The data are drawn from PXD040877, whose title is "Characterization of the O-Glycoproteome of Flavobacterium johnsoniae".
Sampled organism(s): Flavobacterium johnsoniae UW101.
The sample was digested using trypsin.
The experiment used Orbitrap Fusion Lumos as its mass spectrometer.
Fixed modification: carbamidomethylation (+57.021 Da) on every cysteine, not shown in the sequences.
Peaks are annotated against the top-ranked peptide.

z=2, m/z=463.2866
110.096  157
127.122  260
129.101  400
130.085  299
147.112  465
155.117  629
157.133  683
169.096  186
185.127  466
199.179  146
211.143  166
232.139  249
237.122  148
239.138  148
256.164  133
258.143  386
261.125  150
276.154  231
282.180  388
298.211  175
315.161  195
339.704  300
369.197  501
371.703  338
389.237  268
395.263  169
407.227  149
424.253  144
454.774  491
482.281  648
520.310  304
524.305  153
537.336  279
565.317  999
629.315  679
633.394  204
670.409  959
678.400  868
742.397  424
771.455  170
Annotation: 147.112 (y1) | 276.154 (y2) | 389.237 (y3) | 670.409 (y6) | 771.455 (y7) | 155.117 (b1) | 256.164 (b2) | 424.253 (b4) | 537.336 (b5) | 129.101 (y1-H2O) | 130.085 (y1-NH3) | 258.143 (y2-H2O) | 239.138 (b2-NH3) | 407.227 (b4-NH3) | 520.310 (b5-NH3) | 633.394 (b6-NH3) | 127.122 (a1) | 454.774 (precursor-NH3(2+)) | 282.180 (PAI internal) | 298.211 (AIL internal) | 395.263 (PAIL internal) | 524.305 (PAILE internal)
Call: [Delta:H(2)C(2)]-KTPAILEK, probability 0.90
Modified residues: an acetaldehyde adduct on the N-terminus; Calculated monoisotopic mass: 924.5644 Da; Error: -6.2 ppm; Intensity explained: 48%; Measured neutral mass: 924.559 Da; Order not shown by the fragments: P3-A4